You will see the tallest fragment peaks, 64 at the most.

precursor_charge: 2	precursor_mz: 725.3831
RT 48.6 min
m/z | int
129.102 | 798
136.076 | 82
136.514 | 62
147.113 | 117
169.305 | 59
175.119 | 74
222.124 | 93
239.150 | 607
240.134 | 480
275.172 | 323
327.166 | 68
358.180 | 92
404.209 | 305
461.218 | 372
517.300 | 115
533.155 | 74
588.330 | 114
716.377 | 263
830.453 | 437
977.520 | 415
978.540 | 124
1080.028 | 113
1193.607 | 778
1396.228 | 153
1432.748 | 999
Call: QKSEFLEALEGAK - 0.99
Monoisotopic mass: 1448.7511 Da
Explained intensity: 68%
Cleavages seen: 8 of 12
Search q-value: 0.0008
Residues whose order the peaks leave open: Q1-K2, S3-E4, L6-E7, G11-A12
Fragment ions:
- 147.113: y1+
- 275.172: y3+
- 404.209: y4+
- 517.300: y5+
- 588.330: y6+
- 830.453: y8+
- 977.520: y9+
- 1193.607: y11+
- 129.102: y1-H2O+
- 239.150: b2-H2O+
- 240.134: b2-NH3+
- 327.166: b3-NH3+
- 716.377: precursor-H2O++

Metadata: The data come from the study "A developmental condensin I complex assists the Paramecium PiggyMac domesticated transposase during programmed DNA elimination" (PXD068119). Source organism: Paramecium tetraurelia. Digested with trypsin. Recorded on timsTOF Pro 2.